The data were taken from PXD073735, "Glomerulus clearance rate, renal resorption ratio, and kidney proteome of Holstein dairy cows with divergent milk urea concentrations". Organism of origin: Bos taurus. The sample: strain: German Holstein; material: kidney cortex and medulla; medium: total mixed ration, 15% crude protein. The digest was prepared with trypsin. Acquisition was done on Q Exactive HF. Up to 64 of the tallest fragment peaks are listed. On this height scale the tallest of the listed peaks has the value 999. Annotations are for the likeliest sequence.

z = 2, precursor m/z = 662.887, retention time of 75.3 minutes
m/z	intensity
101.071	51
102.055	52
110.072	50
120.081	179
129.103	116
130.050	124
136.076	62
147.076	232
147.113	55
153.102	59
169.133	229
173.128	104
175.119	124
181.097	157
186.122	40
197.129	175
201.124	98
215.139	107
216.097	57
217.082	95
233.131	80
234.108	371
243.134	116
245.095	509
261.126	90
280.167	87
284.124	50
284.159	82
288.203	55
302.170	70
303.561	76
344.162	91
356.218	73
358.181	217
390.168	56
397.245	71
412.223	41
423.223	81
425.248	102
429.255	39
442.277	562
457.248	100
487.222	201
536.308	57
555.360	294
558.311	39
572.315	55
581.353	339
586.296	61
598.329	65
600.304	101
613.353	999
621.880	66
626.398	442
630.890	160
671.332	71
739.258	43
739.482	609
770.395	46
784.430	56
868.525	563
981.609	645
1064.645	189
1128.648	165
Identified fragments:
imm E	102.06
a2	169.13
y1	175.12
b2	197.13
int(LE-CO)	215.14
int(M(+15.99)L-CO)	233.13
int(LE)	243.13
int(PM(+15.99))	245.10
int(M(+15.99)L)	261.13
b3-CH4SO	280.17
y2	288.20
b3	344.16
int(LEL)	356.22
int(PM(+15.99)L)	358.18
int(M(+15.99)LE)	390.17
y4-NH3	425.25
a4	429.26
y4	442.28
b4	457.25
int(PM(+15.99)LE)	487.22
y5	555.36
y11-CH4SO++	581.35
b5	586.30
int(PM(+15.99)LEL)	600.30
y11++	613.35
y6	626.40
precursor-CH4SO++	630.89
y7	739.48
y8	868.53
y9	981.61
y10-CH4SO	1064.65
y10	1128.65
Best match: VPM(+15.99)LELALPGLR (99%)
Calculated mass: 1323.7584 Da
Bond coverage: 10 of 11
Observed mass: 1323.759 Da
Stretches of unproven order: P9-G10